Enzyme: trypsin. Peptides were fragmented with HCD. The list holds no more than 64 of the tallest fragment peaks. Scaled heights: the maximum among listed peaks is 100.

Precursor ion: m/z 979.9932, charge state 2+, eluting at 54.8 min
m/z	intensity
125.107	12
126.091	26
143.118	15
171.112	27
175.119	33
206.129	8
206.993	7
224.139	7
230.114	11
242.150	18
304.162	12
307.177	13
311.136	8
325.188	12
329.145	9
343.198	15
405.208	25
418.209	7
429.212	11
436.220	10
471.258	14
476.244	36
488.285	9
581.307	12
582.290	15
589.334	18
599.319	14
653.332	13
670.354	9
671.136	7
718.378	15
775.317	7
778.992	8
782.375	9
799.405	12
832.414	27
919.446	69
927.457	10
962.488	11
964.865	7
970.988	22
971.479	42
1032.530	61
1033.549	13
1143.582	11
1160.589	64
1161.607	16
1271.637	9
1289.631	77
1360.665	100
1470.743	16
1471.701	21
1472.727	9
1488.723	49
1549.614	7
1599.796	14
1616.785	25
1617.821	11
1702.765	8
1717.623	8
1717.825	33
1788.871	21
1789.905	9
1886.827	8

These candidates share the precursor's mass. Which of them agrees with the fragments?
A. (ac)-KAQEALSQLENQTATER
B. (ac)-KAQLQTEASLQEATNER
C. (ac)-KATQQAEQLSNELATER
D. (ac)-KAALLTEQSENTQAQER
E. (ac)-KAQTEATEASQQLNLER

Option C. Tally of matched b and y ions: 8 for A, 7 for B, 24 for C, 6 for D and 8 for E.

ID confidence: near certain
Marked peaks: 143.12 (a1), 171.11 (b1), 175.12 (y1), 224.14 (b2-H2O), 230.11 (int TQ), 242.15 (b2), 304.16 (y2), 311.14 (int QAE-H2O), 325.19 (b3-H2O), 329.15 (int QAE), 343.20 (b3), 405.21 (y3), 429.21 (int ATQQ), 471.26 (b4), 476.24 (y4), 581.31 (b5-H2O), 582.29 (b5-NH3), 589.33 (y5), 599.32 (b5), 653.33 (b6-NH3), 670.35 (b6), 718.38 (y6), 782.38 (b7-NH3), 799.41 (b7), 832.41 (y7), 919.45 (y8), 927.46 (b8), 970.99 (prec-H2O^2), 971.48 (prec-NH3^2), 1032.53 (y9), 1143.58 (y10-NH3), 1160.59 (y10), 1271.64 (y11-H2O), 1289.63 (y11), 1360.67 (y12), 1471.70 (y13-NH3), 1488.72 (y13), 1616.79 (y14), 1717.83 (y15), 1788.87 (y16)